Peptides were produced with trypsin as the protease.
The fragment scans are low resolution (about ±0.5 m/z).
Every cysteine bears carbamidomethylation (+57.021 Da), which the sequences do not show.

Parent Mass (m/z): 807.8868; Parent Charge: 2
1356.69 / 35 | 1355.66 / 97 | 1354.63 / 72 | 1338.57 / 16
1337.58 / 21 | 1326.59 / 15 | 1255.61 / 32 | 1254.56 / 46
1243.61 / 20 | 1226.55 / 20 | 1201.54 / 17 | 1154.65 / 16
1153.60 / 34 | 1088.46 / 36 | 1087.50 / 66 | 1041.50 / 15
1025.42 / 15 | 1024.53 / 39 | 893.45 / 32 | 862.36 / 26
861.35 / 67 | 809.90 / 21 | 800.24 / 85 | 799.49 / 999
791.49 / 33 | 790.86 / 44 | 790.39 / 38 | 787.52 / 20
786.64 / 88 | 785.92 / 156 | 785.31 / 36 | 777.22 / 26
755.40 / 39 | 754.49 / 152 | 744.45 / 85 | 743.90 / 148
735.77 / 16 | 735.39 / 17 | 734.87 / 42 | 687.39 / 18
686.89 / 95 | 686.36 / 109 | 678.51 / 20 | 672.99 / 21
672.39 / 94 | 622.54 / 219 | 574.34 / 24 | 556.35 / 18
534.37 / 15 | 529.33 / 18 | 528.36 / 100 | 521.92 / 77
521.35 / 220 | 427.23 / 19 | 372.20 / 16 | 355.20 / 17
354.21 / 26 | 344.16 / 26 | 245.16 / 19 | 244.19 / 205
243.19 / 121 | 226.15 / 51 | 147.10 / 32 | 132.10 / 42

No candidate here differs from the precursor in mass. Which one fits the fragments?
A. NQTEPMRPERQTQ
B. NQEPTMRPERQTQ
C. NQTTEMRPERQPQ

Best fit: C
Matched b and y ions stand at 5 for A, 7 for B and 17 for C.

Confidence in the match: firm
Ions assigned: 521.35 y8++, 622.54 b10++, 244.19 y2, 754.49 y6, 243.19 b2, 686.36 b11++, 528.36 y4, 1355.66 y11-NH3, 686.89 y11++, 861.35 b7, 1087.50 b9, 1254.56 y10-NH3, 734.87 b12++, 755.40 y6 isotope, 1024.53 y8-NH3, 1088.46 b9 isotope, 1356.69 y11-NH3 isotope, 1153.60 y9-NH3, 1255.61 y10-NH3 isotope, 147.10 y1, 893.45 y7-NH3, 862.36 b7 isotope, 344.16 b3, 354.21 y3-H2O, 574.34 b5, 1243.61 b10, 1226.55 b10-NH3, 427.23 b4-H2O, 529.33 y4 isotope, 1154.65 y9-NH3 isotope, 372.20 y3, 1025.42 y8-NH3 isotope